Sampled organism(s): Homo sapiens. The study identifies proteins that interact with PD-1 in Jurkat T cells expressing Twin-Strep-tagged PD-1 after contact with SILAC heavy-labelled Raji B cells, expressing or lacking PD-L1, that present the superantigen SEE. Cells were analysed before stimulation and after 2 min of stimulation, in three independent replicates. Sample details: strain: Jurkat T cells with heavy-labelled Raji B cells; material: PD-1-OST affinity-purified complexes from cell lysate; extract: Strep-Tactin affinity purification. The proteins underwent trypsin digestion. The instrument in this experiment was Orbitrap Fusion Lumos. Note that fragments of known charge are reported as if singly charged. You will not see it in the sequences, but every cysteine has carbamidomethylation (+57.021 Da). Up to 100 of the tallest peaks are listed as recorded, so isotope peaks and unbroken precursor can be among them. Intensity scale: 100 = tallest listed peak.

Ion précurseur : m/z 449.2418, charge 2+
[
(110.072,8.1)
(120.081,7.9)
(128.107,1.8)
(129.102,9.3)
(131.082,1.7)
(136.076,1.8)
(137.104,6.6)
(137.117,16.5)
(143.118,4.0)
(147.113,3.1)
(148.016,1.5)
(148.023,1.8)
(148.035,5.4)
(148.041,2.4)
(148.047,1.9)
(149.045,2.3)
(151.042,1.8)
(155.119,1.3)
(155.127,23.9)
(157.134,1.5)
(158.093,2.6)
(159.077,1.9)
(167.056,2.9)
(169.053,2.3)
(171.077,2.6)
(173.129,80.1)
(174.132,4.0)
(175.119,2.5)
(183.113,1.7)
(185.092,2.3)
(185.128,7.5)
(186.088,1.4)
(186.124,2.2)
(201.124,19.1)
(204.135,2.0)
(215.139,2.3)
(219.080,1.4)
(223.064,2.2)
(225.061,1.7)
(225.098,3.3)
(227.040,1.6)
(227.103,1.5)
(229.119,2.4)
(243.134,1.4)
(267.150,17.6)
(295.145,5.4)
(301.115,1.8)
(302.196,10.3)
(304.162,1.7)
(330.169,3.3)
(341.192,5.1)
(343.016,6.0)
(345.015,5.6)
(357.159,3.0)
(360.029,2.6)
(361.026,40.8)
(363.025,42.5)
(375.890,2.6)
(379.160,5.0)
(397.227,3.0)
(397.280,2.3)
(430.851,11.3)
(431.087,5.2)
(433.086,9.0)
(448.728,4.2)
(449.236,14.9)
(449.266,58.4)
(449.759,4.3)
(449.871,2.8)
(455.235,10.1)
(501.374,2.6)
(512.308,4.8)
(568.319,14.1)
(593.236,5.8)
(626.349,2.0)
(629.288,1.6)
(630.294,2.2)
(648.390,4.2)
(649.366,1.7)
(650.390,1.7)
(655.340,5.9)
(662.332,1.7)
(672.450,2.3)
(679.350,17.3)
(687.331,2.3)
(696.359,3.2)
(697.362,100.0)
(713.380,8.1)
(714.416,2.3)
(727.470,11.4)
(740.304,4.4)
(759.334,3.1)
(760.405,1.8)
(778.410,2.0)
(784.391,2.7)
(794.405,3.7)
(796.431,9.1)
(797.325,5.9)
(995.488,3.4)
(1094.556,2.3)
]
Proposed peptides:
  TVEINGEK(+8.01) (0.99)
Modified residues: a heavy SILAC label on K8
Share of listed intensity explained: 41%
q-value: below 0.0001
Measured neutral mass: 896.469 Da
Order not fixed by the main ion series: G6-E7
Peaks accounted for: 155.127 (y1+) | 341.192 (y3+) | 455.235 (y4+) | 568.319 (y5+) | 697.362 (y6+) | 796.431 (y7+) | 201.124 (b2+) | 330.169 (b3+) | 137.117 (y1-H2O+) | 679.350 (y6-H2O+) | 183.113 (b2-H2O+) | 173.129 (a2+) | 215.139 (internal EI-CO) | 229.119 (internal VE) | 243.134 (internal EI) | 301.115 (internal NGE) | 174.132 (a2+ isotope)